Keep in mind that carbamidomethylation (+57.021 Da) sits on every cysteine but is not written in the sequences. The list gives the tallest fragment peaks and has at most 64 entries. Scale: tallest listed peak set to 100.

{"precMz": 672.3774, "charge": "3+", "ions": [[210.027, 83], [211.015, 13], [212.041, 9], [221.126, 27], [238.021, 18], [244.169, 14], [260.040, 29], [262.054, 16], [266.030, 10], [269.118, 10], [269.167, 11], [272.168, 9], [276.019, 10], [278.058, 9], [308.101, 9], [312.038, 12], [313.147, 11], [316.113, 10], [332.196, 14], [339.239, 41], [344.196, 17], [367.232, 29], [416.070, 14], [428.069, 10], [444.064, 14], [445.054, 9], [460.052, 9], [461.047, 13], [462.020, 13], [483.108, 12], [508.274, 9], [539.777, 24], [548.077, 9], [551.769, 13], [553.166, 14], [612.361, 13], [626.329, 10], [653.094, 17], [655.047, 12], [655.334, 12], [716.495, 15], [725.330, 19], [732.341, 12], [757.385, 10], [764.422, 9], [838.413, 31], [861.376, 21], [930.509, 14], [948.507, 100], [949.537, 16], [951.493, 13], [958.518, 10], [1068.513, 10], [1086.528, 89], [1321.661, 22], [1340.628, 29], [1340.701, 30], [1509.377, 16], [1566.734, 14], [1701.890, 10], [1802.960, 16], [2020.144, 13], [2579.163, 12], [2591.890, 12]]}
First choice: VLSITKNPDVPSGNIFSVK
How sure: 0.60
Other contenders: anything else [0.40]
Precursor neutral mass: 2014.110 Da
Matched peaks: 764.422 = y7, 930.509 = y9-H2O, 948.507 = y9, 949.537 = y18-H2O^2, 958.518 = y18^2, 1802.960 = y17

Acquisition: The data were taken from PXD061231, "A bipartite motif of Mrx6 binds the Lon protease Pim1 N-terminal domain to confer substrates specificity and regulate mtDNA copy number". Source organism: Saccharomyces cerevisiae. Sample details: material: mitochondria. For digestion, trypsin was used. Data acquired on impact II. Multiply charged fragments may be listed at their singly charged m/z, since the data were charge-deconvoluted.